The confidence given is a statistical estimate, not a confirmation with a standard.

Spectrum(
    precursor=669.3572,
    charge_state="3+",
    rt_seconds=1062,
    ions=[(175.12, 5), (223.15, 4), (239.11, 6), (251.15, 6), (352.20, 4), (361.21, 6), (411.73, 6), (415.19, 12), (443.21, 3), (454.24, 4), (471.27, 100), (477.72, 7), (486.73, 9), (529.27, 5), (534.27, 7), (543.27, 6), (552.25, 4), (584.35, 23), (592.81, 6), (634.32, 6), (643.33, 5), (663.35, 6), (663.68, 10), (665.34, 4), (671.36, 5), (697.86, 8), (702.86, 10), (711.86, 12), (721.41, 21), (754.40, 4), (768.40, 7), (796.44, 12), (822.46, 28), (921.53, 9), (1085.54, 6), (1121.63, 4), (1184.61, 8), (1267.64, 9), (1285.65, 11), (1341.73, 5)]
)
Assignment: KGNN(deam)HLGYSLVTHIPAGAR (confidence 55%); alternatively KGN(deam)NHLGYSLVTHIPAGAR (confidence 40%)
Too few site-determining ions to place the modification firmly.
Protein: ADAMTS-like protein 2 (Adamtsl2, Q7TSK7) | Residues: 222-240 | Measured neutral mass: 2005.050 Da
Fragment annotation under the best match:
175.12  y1
471.27  y5
584.35  y6
721.41  y7
361.21  y7++
822.46  y8
411.73  y8++
921.53  y9
1121.63  y11
1341.73  y13
671.36  y13++
796.44  y15++
415.19  b4
552.25  b5
665.34  b6
443.21  b8++
486.73  b9++
1085.54  b10
543.27  b10++
1184.61  b11
592.81  b11++
1285.65  b12
643.33  b12++
711.86  b13++
768.40  b14++
454.24  y5-NH3
477.72  b9-H2O++
534.27  b10-H2O++
1267.64  b12-H2O
634.32  b12-H2O++
702.86  b13-H2O++
663.35  p-H2O+++
663.68  p-NH3+++
223.15  internal-HL-CO
239.11  internal-TH
251.15  internal-HL
352.20  internal-THI

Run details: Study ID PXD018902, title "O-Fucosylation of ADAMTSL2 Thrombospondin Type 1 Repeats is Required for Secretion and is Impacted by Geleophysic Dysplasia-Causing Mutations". Sample organism: Mus musculus. Ni-NTA-purified ADAMTSL2-Myc-6xHis denatured in urea, reduced with TCEP, alkylated with iodoacetamide, digested with trypsin or chymotrypsin, ZipTip desalted; nano-LC C18 30 min gradient, Q Exactive positive mode, top-10 HCD data-dependent MS/MS. The sample: strain: HEK293T (expression host); material: purified recombinant ADAMTSL2-Myc-6xHis protein. The digesting enzyme was trypsin. Mass spectrometer Q Exactive, fragmentation HCD.